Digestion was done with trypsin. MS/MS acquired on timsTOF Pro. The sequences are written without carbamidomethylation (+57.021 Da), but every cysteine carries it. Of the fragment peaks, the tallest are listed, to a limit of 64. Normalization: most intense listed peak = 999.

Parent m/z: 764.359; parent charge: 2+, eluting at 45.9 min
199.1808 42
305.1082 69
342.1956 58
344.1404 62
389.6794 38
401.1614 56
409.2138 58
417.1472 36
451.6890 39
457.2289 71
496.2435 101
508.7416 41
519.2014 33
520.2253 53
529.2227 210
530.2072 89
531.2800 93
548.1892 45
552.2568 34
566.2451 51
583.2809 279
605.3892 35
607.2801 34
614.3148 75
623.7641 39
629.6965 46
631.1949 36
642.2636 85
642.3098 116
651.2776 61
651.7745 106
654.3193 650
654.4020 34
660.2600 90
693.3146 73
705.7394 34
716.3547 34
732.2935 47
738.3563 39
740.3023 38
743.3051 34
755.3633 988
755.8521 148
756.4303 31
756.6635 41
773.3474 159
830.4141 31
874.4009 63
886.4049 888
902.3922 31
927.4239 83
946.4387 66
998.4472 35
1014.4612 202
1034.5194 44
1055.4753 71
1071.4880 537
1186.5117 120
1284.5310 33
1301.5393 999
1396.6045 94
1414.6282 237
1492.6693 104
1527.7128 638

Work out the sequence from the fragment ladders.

The 2+ precursor at m/z 764.359 corresponds to a neutral mass of 1526.703 Da.

y fragments, read from the C-terminus, starting with one water and one proton (19.018):
y(n) 409.2138: +390.1960 = a stretch of undetermined residues
y(n) 496.2435: +87.0297 = S
y(n) 583.2809: +87.0374 = S
y(n) 654.3193: +71.0384 = A
y(n) 755.3633: +101.0440 = T
y(n) 886.4049: +131.0416 = M
y(n) 1014.4612: +128.0563 = Q
y(n) 1071.4880: +57.0268 = G
y(n) 1186.5117: +115.0237 = D
y(n) 1301.5393: +115.0276 = D
y(n) 1414.6282: +113.0889 = L/I
Difference between MH+ and the last y ion: 113.08 = L/I

b ions read from the N-terminal end; the starting point is a proton (1.007):
b(n) 342.1956: +341.1883 = a stretch of undetermined residues
b(n) 457.2289: +115.0333 = D
b(n) 642.3098: +185.0809 = a gap (could be A + N, or G + Q, in either order)
b(n) 773.3474: +131.0376 = M
b(n) 874.4009: +101.0535 = T

So far the sequence reads LLDDGQMTASS[390.1960], with masses in place of the unread parts. Any L could be I.

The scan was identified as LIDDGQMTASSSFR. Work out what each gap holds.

390.1960 Da is SFR, whose residues add up to 390.202.
Calculated mass 1526.704 Da; observed 1526.703 Da.

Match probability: 99%
Fragment assignments:
m/z 1301.54: y12
m/z 755.36: y7
m/z 886.40: y8
m/z 654.32: y6
m/z 1527.71: prec
m/z 1071.49: y10
m/z 583.28: y5
m/z 1414.63: y13
m/z 1014.46: y9
m/z 773.35: b7
m/z 755.85: prec-17^2+
m/z 1186.51: y11
m/z 642.31: b6
m/z 496.24: y4
m/z 1396.60: y13-18
m/z 642.26: y12-18^2+
m/z 927.42: b9-18
m/z 614.31: a6
m/z 457.23: b4
m/z 874.40: b8
m/z 651.28: y12^2+
m/z 342.20: b3
m/z 409.21: y3
m/z 199.18: a2
m/z 1284.53: y12-17